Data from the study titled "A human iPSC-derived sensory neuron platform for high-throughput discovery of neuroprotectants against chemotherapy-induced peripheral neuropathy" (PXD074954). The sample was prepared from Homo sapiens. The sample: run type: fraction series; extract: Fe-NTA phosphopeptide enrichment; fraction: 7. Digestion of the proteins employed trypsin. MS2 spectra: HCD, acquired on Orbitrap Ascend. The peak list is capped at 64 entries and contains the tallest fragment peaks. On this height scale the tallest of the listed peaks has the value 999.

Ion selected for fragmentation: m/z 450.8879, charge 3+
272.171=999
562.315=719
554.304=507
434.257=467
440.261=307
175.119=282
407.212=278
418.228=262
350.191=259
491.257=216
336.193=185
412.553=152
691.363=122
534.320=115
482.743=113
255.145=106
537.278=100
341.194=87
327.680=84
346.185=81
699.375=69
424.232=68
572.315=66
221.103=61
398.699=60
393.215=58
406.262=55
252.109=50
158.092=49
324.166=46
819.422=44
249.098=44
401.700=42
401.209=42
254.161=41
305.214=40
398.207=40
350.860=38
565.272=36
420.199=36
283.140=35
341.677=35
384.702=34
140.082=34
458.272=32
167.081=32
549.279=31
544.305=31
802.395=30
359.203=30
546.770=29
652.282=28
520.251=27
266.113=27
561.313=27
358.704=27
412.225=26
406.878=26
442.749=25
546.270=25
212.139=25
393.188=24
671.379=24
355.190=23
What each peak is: [(158.09, "y1-NH3"), (175.12, "y1"), (252.11, "int. HN"), (254.16, "y2-H2O"), (255.15, "y2-NH3"), (272.17, "y2"), (305.21, "whole tag"), (341.19, "y3-H3PO4"), (341.68, "b3-NH3²⁺"), (346.19, "y6-H3PO4²⁺"), (350.19, "b3²⁺"), (398.21, "b4-H2O²⁺"), (398.70, "b4-NH3²⁺"), (406.26, "a1"), (407.21, "b4²⁺"), (418.23, "precursor-H3PO4³⁺"), (434.26, "b1"), (440.26, "y4-H3PO4"), (491.26, "b6-H3PO4²⁺"), (534.32, "a2"), (544.31, "b2-H2O"), (554.30, "y5-H3PO4"), (562.32, "b2"), (652.28, "y5"), (671.38, "a3"), (691.36, "y6-H3PO4"), (699.38, "b3"), (819.42, "y7-H3PO4")]
Possible peptides: {"[TMTpro]-EQHNVS[Phospho]PR": 0.99}
Molecular formula: C47[13C]7H89N16[15N]2O20P
Calculated mass: 1349.6414 Da
Error: +0.4 ppm
Explained intensity: 76%
Species: Homo sapiens
Neutral mass: 1349.642 Da
Order not fixed by the main ion series: V5-S6